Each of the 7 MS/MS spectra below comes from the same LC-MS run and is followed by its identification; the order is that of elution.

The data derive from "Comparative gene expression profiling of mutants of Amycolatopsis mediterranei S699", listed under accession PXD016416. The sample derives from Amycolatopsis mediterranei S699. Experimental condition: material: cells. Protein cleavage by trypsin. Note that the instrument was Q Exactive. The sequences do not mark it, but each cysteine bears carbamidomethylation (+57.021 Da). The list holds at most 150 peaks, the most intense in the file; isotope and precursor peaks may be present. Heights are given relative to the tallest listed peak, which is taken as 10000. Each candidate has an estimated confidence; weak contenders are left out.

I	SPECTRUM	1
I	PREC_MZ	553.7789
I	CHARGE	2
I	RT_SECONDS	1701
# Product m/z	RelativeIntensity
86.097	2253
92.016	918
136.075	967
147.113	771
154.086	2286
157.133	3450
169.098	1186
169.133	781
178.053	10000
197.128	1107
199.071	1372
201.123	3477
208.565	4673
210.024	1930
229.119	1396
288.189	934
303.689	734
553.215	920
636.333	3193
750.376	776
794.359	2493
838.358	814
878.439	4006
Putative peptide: VEGANPTGSFK (0.90)
Theoretical neutral mass: 1105.5404 Da | Error: +2.6 ppm | Explained intensity: 27% | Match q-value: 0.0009 | Species: Amycolatopsis mediterranei
Assignments:
  147.11 y1
  201.12 a2
  229.12 b2
  636.33 y6
  750.38 y7
  878.44 y9

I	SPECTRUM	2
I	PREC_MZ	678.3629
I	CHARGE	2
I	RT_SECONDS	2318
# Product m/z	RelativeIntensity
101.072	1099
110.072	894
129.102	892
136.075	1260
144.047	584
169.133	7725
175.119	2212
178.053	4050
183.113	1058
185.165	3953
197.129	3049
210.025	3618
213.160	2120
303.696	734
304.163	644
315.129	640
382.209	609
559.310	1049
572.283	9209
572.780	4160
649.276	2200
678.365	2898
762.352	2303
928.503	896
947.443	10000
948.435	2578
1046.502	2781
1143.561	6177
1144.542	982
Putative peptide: VLPVGQLTDEER (0.99)
Theoretical neutral mass: 1354.7092 Da | Error: +1.5 ppm | Explained intensity: 76% | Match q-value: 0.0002 | Species: Amycolatopsis mediterranei
Assignments:
  101.07 imm(Q)
  169.13 internal PV-CO
  175.12 y1
  185.17 a2
  197.13 internal PV
  213.16 b2
  304.16 y2
  382.21 internal PVGQ
  572.28 y10++
  572.78 y10++ 13C
  649.28 y5
  678.37 parent++
  762.35 y6
  947.44 y8
  1046.50 y9
  1143.56 y10

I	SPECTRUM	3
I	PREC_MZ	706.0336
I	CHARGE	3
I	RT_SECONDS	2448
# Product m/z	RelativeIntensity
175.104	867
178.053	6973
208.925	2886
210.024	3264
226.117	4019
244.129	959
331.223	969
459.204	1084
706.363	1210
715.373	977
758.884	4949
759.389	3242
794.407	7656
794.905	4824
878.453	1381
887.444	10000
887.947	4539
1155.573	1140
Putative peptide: GSVVWASSAVPTATAEVGDRR (0.90)
Theoretical neutral mass: 2115.0709 Da | Error: +3.8 ppm | Explained intensity: 71% | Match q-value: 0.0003 | Species: Amycolatopsis mediterranei
Assignments:
  226.12 b3-H2O
  244.13 b3
  331.22 y2
  715.37 y14++
  758.88 y15++
  759.39 y15++ 13C
  794.41 y16++
  794.91 y16++ 13C
  887.44 y17++
  887.95 y17++ 13C
  1155.57 y11-NH3

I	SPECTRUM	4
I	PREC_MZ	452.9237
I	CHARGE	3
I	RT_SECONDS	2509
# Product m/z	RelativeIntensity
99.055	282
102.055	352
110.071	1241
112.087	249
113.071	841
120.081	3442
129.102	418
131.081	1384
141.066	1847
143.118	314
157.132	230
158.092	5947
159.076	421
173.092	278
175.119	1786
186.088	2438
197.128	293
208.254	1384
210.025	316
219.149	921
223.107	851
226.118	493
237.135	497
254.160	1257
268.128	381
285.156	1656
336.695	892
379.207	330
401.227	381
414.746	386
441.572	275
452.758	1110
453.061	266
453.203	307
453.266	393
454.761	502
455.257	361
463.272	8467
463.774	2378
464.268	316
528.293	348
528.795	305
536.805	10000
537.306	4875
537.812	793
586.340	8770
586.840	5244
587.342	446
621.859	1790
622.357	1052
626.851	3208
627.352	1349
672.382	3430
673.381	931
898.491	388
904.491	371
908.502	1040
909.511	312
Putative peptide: NAVFPRPPVFGR (0.99)
Theoretical neutral mass: 1355.7462 Da | Error: +2.2 ppm | Explained intensity: 77% | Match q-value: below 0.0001 | Species: Amycolatopsis mediterranei
Assignments:
  112.09 imm(R-NH3)
  120.08 imm(F)
  158.09 a2
  175.12 y1
  186.09 b2
  197.13 internal PV
  254.16 internal PR
  268.13 b3-NH3
  285.16 b3
  336.70 y6++
  379.21 y3
  401.23 internal FPR
  414.75 y7++
  454.76 y8-NH3++
  463.27 y8++
  463.77 y8++ 13C
  528.29 y9-NH3++
  528.80 y9-NH3++ 13C
  536.81 y9++
  537.31 y9++ 13C
  537.81 y9++ 13C2
  586.34 y10++
  586.84 y10++ 13C
  587.34 y10++ 13C2
  621.86 y11++
  622.36 y11++ 13C
  672.38 y6
  673.38 y6 13C
  908.50 y8-NH3
  909.51 y8-NH3 13C

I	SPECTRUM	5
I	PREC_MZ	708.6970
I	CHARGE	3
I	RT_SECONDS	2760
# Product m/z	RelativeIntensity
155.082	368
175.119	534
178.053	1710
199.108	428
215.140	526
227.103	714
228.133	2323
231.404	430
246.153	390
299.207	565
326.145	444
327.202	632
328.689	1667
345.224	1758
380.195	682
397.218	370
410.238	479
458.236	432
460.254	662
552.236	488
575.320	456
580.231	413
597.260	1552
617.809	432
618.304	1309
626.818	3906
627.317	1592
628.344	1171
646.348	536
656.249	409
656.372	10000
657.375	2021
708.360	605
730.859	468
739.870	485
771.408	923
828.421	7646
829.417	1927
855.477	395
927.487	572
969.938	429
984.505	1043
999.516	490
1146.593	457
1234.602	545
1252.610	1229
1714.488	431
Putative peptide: AGVVTFAPEPGNGVGDPVDVAR (0.99)
Theoretical neutral mass: 2123.0647 Da | Error: +2.1 ppm | Explained intensity: 84% | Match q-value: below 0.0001 | Species: Amycolatopsis mediterranei
Assignments:
  155.08 internal PG
  175.12 y1
  199.11 internal PE-CO
  227.10 internal PE
  228.13 b3
  246.15 y2
  299.21 a4
  326.15 internal PGNG
  327.20 b4
  328.69 y6++
  345.22 y3
  410.24 b5-H2O
  460.25 y4
  552.24 internal PEPGNG
  575.32 b6
  617.81 y13-H2O++
  618.30 y13-NH3++
  626.82 y13++
  627.32 y13++ 13C
  628.34 b7-H2O
  646.35 b7
  656.37 y6
  657.38 y6 13C
  730.86 y15-H2O++
  739.87 y15++
  771.41 y7
  828.42 y8
  829.42 y8 13C
  927.49 y9
  984.51 y10
  1234.60 y13-H2O
  1252.61 y13

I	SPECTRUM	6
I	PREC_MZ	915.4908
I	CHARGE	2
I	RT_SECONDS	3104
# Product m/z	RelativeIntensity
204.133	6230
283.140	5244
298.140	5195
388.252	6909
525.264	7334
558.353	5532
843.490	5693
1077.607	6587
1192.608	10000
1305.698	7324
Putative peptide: LGGPAEIDAYGIDGLALGK (0.90)
Theoretical neutral mass: 1828.9571 Da | Error: +5.4 ppm | Explained intensity: 90% | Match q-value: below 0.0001 | Species: Amycolatopsis mediterranei
Assignments:
  204.13 y2
  283.14 internal GGPA
  298.14 internal PAE
  388.25 y4
  525.26 b6
  558.35 y6
  843.49 y9
  1192.61 y12
  1305.70 y13

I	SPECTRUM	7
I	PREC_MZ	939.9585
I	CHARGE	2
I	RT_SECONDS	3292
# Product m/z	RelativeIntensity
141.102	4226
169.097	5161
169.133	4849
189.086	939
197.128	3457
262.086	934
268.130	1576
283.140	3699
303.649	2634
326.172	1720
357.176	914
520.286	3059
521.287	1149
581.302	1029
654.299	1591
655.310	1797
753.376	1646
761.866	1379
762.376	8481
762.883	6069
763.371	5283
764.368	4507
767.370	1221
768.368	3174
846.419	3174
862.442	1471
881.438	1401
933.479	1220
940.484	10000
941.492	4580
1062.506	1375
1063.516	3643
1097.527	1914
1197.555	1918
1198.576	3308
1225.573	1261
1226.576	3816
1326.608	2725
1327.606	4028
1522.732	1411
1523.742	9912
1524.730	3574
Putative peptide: TSPAPVETSELGEFTWK (0.90)
Theoretical neutral mass: 1877.9047 Da | Error: -1.2 ppm | Explained intensity: 16% | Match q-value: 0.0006 | Species: Amycolatopsis mediterranei
Assignments:
  189.09 b2
  268.13 b3-H2O
  357.18 b4
  581.30 y4
  655.31 y11-NH3++
  761.87 y13++
  767.37 y6
  862.44 y7-H2O
  1197.56 y10
  1326.61 y11
  1327.61 y11 13C
  1522.73 y13